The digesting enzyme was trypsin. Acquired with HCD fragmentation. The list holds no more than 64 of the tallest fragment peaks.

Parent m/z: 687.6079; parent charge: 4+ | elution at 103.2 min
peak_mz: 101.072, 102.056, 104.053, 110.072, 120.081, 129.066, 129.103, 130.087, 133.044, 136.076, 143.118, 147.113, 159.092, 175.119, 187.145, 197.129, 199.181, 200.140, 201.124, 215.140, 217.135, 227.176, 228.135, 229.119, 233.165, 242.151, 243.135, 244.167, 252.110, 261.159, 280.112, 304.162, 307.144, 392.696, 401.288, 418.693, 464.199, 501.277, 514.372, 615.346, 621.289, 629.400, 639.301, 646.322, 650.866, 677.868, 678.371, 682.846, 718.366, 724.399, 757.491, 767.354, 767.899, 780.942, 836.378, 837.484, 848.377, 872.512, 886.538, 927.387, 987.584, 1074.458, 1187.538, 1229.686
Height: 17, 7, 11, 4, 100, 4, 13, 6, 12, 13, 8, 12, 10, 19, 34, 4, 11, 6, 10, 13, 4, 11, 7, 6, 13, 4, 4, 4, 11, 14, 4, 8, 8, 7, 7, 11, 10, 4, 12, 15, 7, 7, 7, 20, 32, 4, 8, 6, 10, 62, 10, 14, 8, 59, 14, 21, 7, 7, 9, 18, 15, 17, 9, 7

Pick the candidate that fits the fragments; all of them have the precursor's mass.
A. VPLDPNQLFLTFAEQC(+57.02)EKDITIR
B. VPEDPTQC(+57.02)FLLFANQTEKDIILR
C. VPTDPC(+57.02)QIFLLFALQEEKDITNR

Answer: B

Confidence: 98%
Explained peaks: 120.08: F immonium, 724.40: y12^2, 780.94: y13^2, 650.87: y11^2, 837.48: y14^2, 175.12: y1, 927.39: b8, 101.07: Q immonium, 1074.46: b9, 987.58: y8, 615.35: y10^2, 261.16: int FL, 767.35: b7, 233.17: int FL-28, 133.04: C(cam) immonium, 514.37: y4, 227.18: int LL, 199.18: int LL-28, 757.49: y6, 201.12: int DI-28, 1187.54: b10, 886.54: y7, 102.06: E immonium, 401.29: y3, 621.29: b6-18, 639.30: b6, 629.40: y5, 1229.69: y10, 229.12: int DI, 197.13: b2